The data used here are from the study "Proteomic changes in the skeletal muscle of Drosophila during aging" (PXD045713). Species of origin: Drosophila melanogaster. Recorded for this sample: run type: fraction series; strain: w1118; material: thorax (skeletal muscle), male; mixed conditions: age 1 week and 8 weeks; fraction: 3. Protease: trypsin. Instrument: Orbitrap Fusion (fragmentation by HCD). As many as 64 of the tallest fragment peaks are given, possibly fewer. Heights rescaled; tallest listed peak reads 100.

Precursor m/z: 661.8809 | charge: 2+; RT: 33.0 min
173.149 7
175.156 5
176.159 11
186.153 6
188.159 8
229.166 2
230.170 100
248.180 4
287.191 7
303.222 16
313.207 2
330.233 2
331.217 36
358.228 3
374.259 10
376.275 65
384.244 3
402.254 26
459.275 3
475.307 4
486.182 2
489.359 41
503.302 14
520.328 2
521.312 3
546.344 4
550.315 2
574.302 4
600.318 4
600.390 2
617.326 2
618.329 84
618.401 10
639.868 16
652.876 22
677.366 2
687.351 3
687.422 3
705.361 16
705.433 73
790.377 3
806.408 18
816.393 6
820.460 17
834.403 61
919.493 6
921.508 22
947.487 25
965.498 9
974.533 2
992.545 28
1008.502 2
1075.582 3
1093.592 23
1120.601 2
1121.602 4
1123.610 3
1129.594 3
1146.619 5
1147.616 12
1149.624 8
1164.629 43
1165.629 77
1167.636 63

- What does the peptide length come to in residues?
  Length: 8 residues.

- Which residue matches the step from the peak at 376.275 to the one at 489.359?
  A difference of 113.084 is observed; it matches leucine or isoleucine (L/I), residue mass 113.084.

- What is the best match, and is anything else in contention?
  [+229.1629]-TATDSEIK[+229.1629]
Estimated confidence: 99%

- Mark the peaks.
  [(230.170, "cleaved tag"), (303.222, "a1"), (331.217, "b1"), (374.259, "a2"), (376.275, "y1"), (384.244, "b2-H2O"), (402.254, "b2"), (475.307, "a3"), (489.359, "y2"), (503.302, "b3"), (600.318, "b4-H2O"), (600.390, "y3-H2O"), (618.329, "b4"), (618.401, "y3"), (652.876, "precursor-H2O++"), (677.366, "a5"), (687.351, "b5-H2O"), (687.422, "y4-H2O"), (705.361, "b5"), (705.433, "y4"), (806.408, "a6"), (816.393, "b6-H2O"), (820.460, "y5"), (834.403, "b6"), (919.493, "a7"), (921.508, "y6"), (947.487, "b7"), (974.533, "y7-H2O"), (992.545, "y7")]

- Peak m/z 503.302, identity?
  m/z 503.302: b3, the first 3 residues (TAT), charge 1+.